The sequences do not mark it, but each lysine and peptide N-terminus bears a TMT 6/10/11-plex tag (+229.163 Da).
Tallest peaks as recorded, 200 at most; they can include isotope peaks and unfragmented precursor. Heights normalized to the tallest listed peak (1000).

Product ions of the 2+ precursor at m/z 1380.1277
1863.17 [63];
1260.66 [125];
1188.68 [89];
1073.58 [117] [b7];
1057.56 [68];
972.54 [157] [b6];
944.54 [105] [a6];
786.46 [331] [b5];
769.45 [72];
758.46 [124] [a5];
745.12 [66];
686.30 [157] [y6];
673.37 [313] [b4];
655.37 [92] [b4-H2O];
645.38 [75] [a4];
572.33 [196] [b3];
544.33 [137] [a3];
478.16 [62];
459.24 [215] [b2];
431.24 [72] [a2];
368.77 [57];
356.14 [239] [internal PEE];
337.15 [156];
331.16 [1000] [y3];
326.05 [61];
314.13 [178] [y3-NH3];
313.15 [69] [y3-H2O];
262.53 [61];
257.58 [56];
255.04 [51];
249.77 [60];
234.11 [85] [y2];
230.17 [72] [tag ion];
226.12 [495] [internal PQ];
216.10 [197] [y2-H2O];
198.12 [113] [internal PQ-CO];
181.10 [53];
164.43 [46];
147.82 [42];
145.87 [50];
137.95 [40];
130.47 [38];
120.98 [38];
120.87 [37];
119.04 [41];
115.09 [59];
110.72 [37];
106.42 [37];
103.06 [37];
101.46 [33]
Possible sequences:
  DNLTLWTADNAGEEGGEAPEEPQS (0.90)
Calculated monoisotopic mass: 2758.2409 Da; Error: -0.0 ppm; Intensity explained: 74%; Bond coverage: 9 of 23; Source protein: Stratifin (SFN, A0A8C0N3J1); Organism: Canis lupus

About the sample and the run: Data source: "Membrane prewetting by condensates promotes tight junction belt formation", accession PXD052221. Species sampled: Canis lupus familiaris. Sample details: strain: MDCK-II. Protein cleavage by trypsin. Data acquired on Orbitrap Fusion Lumos.